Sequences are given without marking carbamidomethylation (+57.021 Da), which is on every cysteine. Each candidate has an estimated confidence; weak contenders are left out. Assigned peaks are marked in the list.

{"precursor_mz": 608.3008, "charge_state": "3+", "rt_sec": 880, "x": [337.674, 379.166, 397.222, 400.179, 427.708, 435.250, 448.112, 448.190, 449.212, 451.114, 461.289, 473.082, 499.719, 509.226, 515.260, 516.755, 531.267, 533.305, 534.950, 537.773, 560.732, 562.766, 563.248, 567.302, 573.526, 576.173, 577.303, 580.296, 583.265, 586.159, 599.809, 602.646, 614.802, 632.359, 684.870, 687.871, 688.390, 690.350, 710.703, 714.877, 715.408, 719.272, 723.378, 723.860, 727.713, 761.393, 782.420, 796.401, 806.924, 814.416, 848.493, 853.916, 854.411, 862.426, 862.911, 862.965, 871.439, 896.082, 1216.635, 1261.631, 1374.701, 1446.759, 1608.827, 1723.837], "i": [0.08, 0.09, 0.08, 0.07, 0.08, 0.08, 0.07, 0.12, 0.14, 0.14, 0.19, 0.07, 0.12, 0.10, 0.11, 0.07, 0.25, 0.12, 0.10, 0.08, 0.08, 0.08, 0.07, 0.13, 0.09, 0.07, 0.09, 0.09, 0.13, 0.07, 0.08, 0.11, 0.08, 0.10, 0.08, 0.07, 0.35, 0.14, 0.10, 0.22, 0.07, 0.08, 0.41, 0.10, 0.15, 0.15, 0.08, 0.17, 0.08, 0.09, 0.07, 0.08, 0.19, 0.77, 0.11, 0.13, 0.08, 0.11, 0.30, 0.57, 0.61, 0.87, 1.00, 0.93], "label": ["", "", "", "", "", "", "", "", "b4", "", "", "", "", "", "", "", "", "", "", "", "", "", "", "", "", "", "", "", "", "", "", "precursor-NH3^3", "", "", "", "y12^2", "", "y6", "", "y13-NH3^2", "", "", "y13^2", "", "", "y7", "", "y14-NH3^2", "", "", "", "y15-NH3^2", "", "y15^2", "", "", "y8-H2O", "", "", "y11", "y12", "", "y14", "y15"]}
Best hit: VDYAISREQANDKGEK
Reliability: 90%
Modifications: none | Chemical formula: C76H123N23O29 | Calculated mass: 1821.8857 Da | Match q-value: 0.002 | Observed mass: 1821.881 Da

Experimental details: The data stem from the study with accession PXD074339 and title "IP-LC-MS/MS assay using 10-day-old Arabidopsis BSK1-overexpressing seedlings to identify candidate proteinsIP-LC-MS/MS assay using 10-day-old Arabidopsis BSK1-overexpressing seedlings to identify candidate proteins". The sample originates from Arabidopsis thaliana. The sample: material: seedlings; time: 10 days; extract: anti-GFP immunoprecipitation. Digestion: trypsin. Peptides were fragmented with CID and the spectra were recorded on timsTOF Pro.